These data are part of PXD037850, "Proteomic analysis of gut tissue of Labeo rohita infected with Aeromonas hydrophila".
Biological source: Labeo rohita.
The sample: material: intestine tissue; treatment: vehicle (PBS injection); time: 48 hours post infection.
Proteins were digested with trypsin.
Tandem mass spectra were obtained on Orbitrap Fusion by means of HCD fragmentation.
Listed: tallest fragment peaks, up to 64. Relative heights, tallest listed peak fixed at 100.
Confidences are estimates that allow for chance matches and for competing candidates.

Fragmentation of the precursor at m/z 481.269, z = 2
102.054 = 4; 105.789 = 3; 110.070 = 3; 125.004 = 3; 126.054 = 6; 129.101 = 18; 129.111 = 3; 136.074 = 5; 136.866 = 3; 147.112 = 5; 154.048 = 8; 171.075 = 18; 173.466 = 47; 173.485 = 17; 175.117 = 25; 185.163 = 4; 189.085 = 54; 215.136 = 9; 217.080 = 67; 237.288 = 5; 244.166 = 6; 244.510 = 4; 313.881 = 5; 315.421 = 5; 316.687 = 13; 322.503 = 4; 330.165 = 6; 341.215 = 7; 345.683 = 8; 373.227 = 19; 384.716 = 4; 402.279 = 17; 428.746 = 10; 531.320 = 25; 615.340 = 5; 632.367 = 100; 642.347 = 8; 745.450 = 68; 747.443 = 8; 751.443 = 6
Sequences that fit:
1. SEITEVKR, 0.99
PTMs: none; Elemental formula: C40H72N12O15; Calculated monoisotopic mass: 960.5240 Da; Share of listed intensity explained: 67%; Backbone bonds with an ion: 5 of 7; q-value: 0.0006; Organism: Labeo rohita; Residues the ladder does not order: S1-E2, V6-K7
Marked peaks: y1 = 175.117, y3 = 402.279, y4 = 531.320, y5 = 632.367, y5(2+) = 316.687, y6 = 745.450, y6(2+) = 373.227, b2 = 217.080, b3 = 330.165, y5-NH3 = 615.340, y7-H2O(2+) = 428.746, a2 = 189.085, IT internal = 215.136, immonium E = 102.054, immonium R = 129.111